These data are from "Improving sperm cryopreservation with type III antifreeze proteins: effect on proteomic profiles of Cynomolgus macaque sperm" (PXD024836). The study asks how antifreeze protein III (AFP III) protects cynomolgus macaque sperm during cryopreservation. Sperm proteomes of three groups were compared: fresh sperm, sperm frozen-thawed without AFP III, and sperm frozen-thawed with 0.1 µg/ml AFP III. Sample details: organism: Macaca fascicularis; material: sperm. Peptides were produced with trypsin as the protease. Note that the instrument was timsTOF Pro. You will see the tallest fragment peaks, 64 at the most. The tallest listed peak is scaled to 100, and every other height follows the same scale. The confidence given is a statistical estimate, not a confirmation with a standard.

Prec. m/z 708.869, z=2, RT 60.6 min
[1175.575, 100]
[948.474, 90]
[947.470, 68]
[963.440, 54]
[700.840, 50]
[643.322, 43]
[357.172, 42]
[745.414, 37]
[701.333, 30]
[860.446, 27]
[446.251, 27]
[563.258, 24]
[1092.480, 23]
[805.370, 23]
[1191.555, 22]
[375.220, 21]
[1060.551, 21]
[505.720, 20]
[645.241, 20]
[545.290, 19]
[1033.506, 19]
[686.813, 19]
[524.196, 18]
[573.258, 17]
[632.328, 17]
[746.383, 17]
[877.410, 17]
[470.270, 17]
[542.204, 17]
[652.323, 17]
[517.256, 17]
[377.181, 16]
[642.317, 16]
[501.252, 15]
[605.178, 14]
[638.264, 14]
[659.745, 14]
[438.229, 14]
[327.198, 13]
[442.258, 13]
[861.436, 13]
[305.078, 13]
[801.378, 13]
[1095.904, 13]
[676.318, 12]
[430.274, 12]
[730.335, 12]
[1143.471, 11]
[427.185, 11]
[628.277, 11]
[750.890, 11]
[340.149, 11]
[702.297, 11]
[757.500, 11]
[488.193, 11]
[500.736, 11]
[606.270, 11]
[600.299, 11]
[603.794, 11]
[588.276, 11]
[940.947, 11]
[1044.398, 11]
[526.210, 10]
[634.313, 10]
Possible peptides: {"IQDLSDIWAEVK": "almost certain"}
Calculated mass: 1415.7296 Da
Matched intensity: 32%
Order not shown by the fragments: E10-K12
Peak annotations:
1175.575: y10
947.470: y8
643.322: y11-H2O^2
357.172: b3
745.414: y6
860.446: y7
446.251: y4
375.220: y3
1060.551: y9
632.328: y5
652.323: y11^2
340.149: b3-NH3